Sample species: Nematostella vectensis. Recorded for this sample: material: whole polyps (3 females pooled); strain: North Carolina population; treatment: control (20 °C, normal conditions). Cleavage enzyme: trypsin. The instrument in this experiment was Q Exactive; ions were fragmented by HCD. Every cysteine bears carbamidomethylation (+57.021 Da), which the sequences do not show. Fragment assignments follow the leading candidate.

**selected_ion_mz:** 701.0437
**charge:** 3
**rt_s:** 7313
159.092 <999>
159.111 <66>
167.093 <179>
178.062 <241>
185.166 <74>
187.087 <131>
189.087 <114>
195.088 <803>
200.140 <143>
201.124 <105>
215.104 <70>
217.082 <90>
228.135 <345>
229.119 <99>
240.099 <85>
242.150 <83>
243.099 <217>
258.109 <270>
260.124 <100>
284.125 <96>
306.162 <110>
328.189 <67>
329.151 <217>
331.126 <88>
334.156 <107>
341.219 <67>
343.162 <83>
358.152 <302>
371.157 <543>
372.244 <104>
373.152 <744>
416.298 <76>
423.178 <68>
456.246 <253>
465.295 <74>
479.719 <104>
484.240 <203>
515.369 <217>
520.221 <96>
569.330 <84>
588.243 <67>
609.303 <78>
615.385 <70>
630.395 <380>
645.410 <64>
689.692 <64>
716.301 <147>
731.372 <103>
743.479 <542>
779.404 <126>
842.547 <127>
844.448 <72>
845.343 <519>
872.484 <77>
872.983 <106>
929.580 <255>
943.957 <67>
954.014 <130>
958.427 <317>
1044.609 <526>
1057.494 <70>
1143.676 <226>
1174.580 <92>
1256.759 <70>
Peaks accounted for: {"y3 +VR[Methyl]K": 416.298, "y4 +V": 515.369, "y5 +D": 630.395, "y6 +L": 743.479, "y6²⁺": 372.244, "y7 +V": 842.547, "y8 +S": 929.580, "y8²⁺": 465.295, "y9 +D": 1044.609, "y10 +V": 1143.676, "y11 +L": 1256.759, "y16²⁺": 872.484, "y17²⁺ +Y": 954.014, "b2 +GH": 195.088, "b3 +Y": 358.152, "b5 +TE": 588.243, "b7 +GA": 716.301, "b8 +E": 845.343, "b8²⁺": 423.178, "b9 +L": 958.427, "b9²⁺": 479.719, "b10 +V": 1057.494, "y3-NH3²⁺": 200.140, "a2": 167.093, "LD-CO internal": 201.124, "VD internal": 215.104, "LD internal": 229.119, "EGA-H2O internal": 240.099, "EGA internal": 258.109, "LVD internal": 328.189, "y16²⁺ M+1": 872.983}
Top candidate: GHYTEGAELVDSVLDVVR[Methyl]K (fairly confident)
Modified residues: methylation on R18
Elemental formula: C92H149N25O31
Precursor error: +11.5 ppm
Intensity explained: 52%
Precursor neutral mass: 2100.109 Da
Stretches of unproven order: G1-H2, T4-E5, G6-A7, V17-K19